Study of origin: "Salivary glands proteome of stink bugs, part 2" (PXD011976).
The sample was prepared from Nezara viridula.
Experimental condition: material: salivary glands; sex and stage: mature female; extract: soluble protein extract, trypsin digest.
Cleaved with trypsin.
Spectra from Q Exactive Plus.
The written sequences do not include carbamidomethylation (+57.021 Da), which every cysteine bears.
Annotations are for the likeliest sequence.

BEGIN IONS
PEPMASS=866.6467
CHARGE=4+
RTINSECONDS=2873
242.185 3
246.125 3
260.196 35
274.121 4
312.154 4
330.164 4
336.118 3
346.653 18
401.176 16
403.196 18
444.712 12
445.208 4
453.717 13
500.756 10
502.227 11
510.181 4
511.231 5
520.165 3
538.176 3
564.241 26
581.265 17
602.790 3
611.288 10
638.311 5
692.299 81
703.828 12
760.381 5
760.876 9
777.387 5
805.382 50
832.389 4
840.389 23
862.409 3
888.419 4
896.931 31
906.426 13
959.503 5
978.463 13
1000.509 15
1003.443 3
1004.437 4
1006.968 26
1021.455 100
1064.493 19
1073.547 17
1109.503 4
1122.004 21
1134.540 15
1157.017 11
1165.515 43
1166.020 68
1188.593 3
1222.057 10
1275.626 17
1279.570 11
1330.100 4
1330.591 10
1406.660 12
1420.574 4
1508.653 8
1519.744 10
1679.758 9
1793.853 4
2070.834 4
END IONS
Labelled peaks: y2 (260.196); y8 (959.503); y9 (1073.547); y10 (1188.593); y11 (1275.626); y11++ (638.311); y12 (1406.660); y12++ (703.828); y13 (1519.744); y13++ (760.381); y14 (1679.758); y14++ (840.389); y15++ (896.931); y16++ (978.463); y17++ (1006.968); y18++ (1064.493); y19++ (1122.004); y20++ (1165.515); y21++ (1222.057); y22++ (1279.570); y23++ (1330.100); b3 (401.176); b4 (564.241); b5 (692.299); b5++ (346.653); b6 (805.382); b6++ (403.196); b7 (906.426); b7++ (453.717); b8 (1021.455); b8++ (511.231); b9 (1134.540); b10++ (611.288); b13 (1508.653); y2-H2O (242.185); y20-NH3++ (1157.017); b7-H2O (888.419); b7-H2O++ (444.712); b7-NH3++ (445.208); b8-H2O (1003.443); b8-NH3 (1004.437); b8-H2O++ (502.227); a6 (777.387); internal LC-CO (246.125); internal LC (274.121); internal LTD-H2O (312.154); internal LTD (330.164); internal DGY (336.118); y13++ isotope (760.876); y20++ isotope (1166.020); y23++ isotope (1330.591)
Best hit: REDYQLTDISDDGYLCLMSDNGELREDLK
Conf.: 99%
Elemental formula: C144H227N39O56S2; Theoretical neutral mass: 3462.5555 Da; Mass error: +0.6 ppm; Explained intensity: 92%; Backbone bonds with an ion: 20 of 28; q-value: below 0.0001; Protein: Eukaryotic translation initiation factor 5A (NEZAVI_LOCUS14339, A0A9P0HP65); Position in protein: 116-144; Species: Nezara viridula; Neutral mass: 3462.558 Da; Order not fixed by the main ion series: R1-D3, G22-D27, L28-K29